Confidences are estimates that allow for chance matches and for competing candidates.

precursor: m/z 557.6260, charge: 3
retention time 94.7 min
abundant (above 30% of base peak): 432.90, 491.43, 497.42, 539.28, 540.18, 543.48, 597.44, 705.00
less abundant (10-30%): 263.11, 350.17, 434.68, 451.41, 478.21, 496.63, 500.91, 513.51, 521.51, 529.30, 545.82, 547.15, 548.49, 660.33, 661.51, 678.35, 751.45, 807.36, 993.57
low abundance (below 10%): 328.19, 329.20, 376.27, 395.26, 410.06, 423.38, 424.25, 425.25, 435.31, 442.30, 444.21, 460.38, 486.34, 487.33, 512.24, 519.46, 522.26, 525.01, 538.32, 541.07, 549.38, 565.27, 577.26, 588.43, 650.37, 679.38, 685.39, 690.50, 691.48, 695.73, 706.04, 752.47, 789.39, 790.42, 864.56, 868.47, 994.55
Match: (tmtpro)-FLDALELSQSPM(ox) (probable) or (tmtpro)-FLDALELSQSP(ox)M (outside chance)
The peaks do not settle the modification site.
PTMs: a TMTpro tag on the N-terminus and oxidation on M12 | Elemental formula: C68[13C]7H120N14[15N]2O24S | Monoisotopic mass: 1669.8558 Da | Precursor mass error: +0.2 ppm | Explained intensity: 50% | Backbone bonds with an ion: 7 of 11 | Organism: Homo sapiens | Precursor neutral mass: 1669.856 Da | Stretches of unproven order: F1-A4, P11-M12
Peak annotations, taking the likeliest candidate: 263.11 y2, 350.17 y3, 432.90 b5^2, 478.21 y4, 497.42 b6^2, 547.15 y5-H2O, 565.27 y5, 597.44 b8^2, 660.33 y6-H2O, 661.51 b9^2, 678.35 y6, 679.38 y6 isotope, 705.00 b10^2, 751.45 b4, 752.47 b4 isotope, 789.39 y7-H2O, 790.42 y7-H2O isotope, 807.36 y7, 864.56 b5, 993.57 b6, 994.55 b6 isotope

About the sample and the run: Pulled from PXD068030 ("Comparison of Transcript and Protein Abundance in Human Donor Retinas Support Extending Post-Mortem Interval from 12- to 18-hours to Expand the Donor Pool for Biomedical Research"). This sample is of Homo sapiens origin. The sample: material: retina (macular punch inferior to fovea); mixed in multiplex: post-mortem interval 12 h and 18 h, 7 donors; fraction: high pH fraction 27% acetonitrile. The peptides come from proteins digested with trypsin. Spectra were acquired by CID fragmentation; the instrument was Orbitrap Eclipse. MS2 resolution: low (0.5 m/z tolerance).